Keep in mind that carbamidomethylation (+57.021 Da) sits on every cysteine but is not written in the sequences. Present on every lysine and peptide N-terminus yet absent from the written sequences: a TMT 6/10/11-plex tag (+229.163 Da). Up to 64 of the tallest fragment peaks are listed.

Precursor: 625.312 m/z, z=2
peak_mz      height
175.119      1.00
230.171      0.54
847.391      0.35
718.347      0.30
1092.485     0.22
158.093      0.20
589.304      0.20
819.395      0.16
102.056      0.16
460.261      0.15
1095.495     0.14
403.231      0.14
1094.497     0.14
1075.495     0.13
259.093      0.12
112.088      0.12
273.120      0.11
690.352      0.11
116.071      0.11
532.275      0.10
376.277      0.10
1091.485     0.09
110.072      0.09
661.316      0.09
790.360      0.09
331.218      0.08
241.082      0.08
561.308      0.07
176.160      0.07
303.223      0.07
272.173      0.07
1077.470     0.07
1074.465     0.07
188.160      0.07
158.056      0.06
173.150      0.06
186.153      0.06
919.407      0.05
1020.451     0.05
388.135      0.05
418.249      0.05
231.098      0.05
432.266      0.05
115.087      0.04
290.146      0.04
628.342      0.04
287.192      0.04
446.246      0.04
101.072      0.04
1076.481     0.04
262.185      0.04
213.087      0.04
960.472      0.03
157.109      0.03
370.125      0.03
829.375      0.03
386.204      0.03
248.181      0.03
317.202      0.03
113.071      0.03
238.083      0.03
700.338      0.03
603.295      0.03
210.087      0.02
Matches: {"TEEEEIDR": "near certain, 99%"}
Elemental formula: C48[13C]4H85N12[15N]O22 | Matched intensity: 71% | Cleavages seen: 7 of 7 | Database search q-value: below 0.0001 | Protein: Splicing factor 3B subunit 2 (Sf3b2, Q3UJB0)
Interpreted peaks: 175.119 (y1) | 230.171 (whole tag) | 847.391 (b5) | 718.347 (b4) | 158.093 (y1-NH3) | 589.304 (b3) | 819.395 (a5) | 102.056 (E immonium) | 460.261 (b2) | 403.231 (y3) | 1075.495 (b7) | 259.093 (int(EE)) | 112.088 (R-NH3 immonium) | 273.120 (y2-NH3) | 690.352 (a4) | 532.275 (y4) | 661.316 (y5) | 790.360 (y6) | 331.218 (b1) | 241.082 (int(EE-H2O)) | 561.308 (a3) | 303.223 (a1) | 919.407 (y7) | 388.135 (int(EEE)) | 231.098 (int(EE-CO)) | 432.266 (a2) | 290.146 (y2) | 960.472 (b6) | 157.109 (y1-H2O) | 370.125 (int(EEE-H2O)) | 829.375 (b5-H2O) | 386.204 (y3-NH3) | 700.338 (b4-H2O)

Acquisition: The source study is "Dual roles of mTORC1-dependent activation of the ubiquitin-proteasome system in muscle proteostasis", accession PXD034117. Species sampled: Mus musculus. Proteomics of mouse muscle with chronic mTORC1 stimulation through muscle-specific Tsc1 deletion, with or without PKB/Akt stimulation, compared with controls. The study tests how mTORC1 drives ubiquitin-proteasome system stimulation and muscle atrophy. Conditions of this sample: material: skeletal muscle. Digestion: trypsin. Note that the instrument was Q Exactive HF.